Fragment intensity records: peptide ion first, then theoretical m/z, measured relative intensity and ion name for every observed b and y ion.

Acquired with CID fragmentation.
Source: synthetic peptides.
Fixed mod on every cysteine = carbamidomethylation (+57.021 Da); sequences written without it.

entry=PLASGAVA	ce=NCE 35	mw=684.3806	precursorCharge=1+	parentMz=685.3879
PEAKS
(211.14) 2 = b2
(282.18) 8 = b3
(369.21) 6 = b4
(404.21) 3 = y5
(426.23) 5 = b5
(475.25) 4 = y6
(497.27) 48 = b6
(596.34) 100 = b7

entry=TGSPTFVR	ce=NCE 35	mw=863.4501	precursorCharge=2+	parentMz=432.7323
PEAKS
(159.08) 14 = b2
(175.12) 5 = y1
(246.11) 35 = b3
(274.19) 5 = y2
(310.18) 51 = y5 2+
(353.70) 44 = y6 2+
(421.26) 5 = y3
(522.30) 5 = y4
(619.36) 100 = y5
(690.35) 2 = b7
(706.39) 23 = y6
(763.41) 2 = y7

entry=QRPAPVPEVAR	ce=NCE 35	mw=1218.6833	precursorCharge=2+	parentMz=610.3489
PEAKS
(175.12) 2 = y1
(285.17) 18 = b2
(286.16) 1 = y5 2+
(345.22) 14 = y3
(384.22) 2 = y7 2+
(419.74) 2 = y8 2+
(438.24) 2 = b8 2+
(453.26) 2 = b4
(468.27) 1 = y9 2+
(474.27) 1 = y4
(487.77) 4 = b9 2+
(523.29) 2 = b10 2+
(546.32) 5 = y10 2+
(571.32) 12 = y5
(649.38) 13 = b6
(767.44) 11 = y7
(838.48) 1 = y8
(875.47) 18 = b8
(935.53) 100 = y9
(974.54) 6 = b9
(1045.58) 10 = b10
(1091.63) 6 = y10

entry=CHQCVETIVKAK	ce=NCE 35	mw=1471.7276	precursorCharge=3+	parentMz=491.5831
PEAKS
(147.11) 2 = y1
(173.63) 2 = y3 2+
(218.15) 6 = y2
(279.70) 20 = y5 2+
(293.60) 10 = b4 2+
(298.10) 26 = b2
(330.23) 42 = y6 2+
(343.13) 14 = b5 2+
(346.24) 14 = y3
(394.75) 8 = y7 2+
(407.65) 22 = b6 2+
(426.16) 12 = b3
(444.28) 10 = y8 2+
(445.31) 98 = y4
(458.18) 28 = b7 2+
(514.72) 4 = b8 2+
(524.30) 6 = y9 2+
(558.40) 48 = y5
(564.25) 2 = b9 2+
(586.19) 36 = b4
(588.33) 22 = y10 2+
(628.30) 4 = b10 2+
(656.86) 8 = y11 2+
(659.45) 100 = y6
(663.82) 22 = b11 2+
(685.25) 28 = b5
(788.49) 42 = y7
(814.30) 26 = b6
(915.34) 12 = b7
(1028.43) 2 = b8
(1127.50) 2 = b9

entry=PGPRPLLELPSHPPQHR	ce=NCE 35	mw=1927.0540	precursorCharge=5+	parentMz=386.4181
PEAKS
(155.08) 1 = b2
(175.12) 4 = y1
(257.81) 2 = y6 3+
(286.82) 2 = y7 3+
(309.69) 4 = b6 2+
(312.18) 5 = y2
(317.67) 14 = y5 2+
(319.17) 39 = y8 3+
(356.86) 6 = y9 3+
(366.23) 16 = b7 2+
(408.24) 3 = b4
(429.72) 7 = y7 2+
(430.75) 100 = b8 2+
(432.25) 13 = b12 3+
(440.24) 3 = y3
(464.60) 1 = b13 3+
(478.25) 100 = y8 2+
(487.30) 16 = b9 2+
(496.95) 2 = b14 3+
(507.62) 4 = y13 3+
(534.79) 3 = y9 2+
(537.29) 2 = y4
(599.31) 2 = y10 2+
(618.37) 2 = b6
(634.34) 10 = y5
(731.46) 2 = b7
(860.50) 3 = b8

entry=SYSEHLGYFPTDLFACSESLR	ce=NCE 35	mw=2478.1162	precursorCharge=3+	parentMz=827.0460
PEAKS
(288.20) 6 = y2
(296.16) 2 = y5 2+
(338.13) 2 = b3
(359.16) 4 = b6 2+
(375.24) 21 = y3
(376.17) 13 = y6 2+
(387.67) 2 = b7 2+
(411.69) 5 = y7 2+
(467.18) 4 = b4
(469.21) 3 = b8 2+
(485.23) 11 = y8 2+
(504.28) 23 = y4
(541.77) 34 = y9 2+
(542.74) 8 = b9 2+
(591.31) 56 = y5
(599.28) 7 = y10 2+
(604.24) 2 = b5
(641.79) 6 = b11 2+
(649.81) 6 = y11 2+
(698.33) 83 = y12 2+
(699.30) 75 = b12 2+
(717.32) 11 = b6
(751.34) 91 = y6
(755.85) 100 = b13 2+
(771.87) 37 = y13 2+
(774.34) 21 = b7
(822.38) 32 = y7
(853.40) 4 = y14 2+
(864.90) 63 = b15 2+
(881.91) 5 = y15 2+
(937.41) 34 = b8
(938.45) 18 = y16 2+
(944.91) 43 = b16 2+
(969.45) 85 = y8
(988.43) 25 = b17 2+
(1006.98) 6 = y17 2+
(1052.95) 31 = b18 2+
(1071.50) 5 = y18 2+
(1082.53) 60 = y9
(1084.47) 77 = b9
(1096.47) 26 = b19 2+
(1115.02) 14 = y19 2+
(1153.01) 15 = b20 2+
(1181.53) 7 = b10
(1196.55) 3 = y20 2+
(1197.56) 14 = y10
(1282.57) 7 = b11
(1298.60) 8 = y11
(1395.66) 5 = y12
(1397.60) 16 = b12
(1510.68) 9 = b13
(1657.75) 2 = b14
(1728.79) 2 = b15

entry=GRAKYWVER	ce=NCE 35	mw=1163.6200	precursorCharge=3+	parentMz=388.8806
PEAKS
(175.12) 22 = y1
(202.12) 2 = y3 2+
(207.13) 1 = b4 2+
(214.13) 7 = b2
(285.17) 3 = b3
(288.67) 27 = b5 2+
(295.16) 6 = y4 2+
(304.16) 34 = y2
(376.69) 26 = y5 2+
(381.71) 18 = b6 2+
(403.23) 100 = y3
(413.26) 56 = b4
(431.24) 14 = b7 2+
(440.74) 2 = y6 2+
(476.26) 4 = y7 2+
(495.76) 9 = b8 2+
(576.33) 12 = b5
(589.31) 48 = y4
(752.37) 6 = y5
(762.40) 2 = b6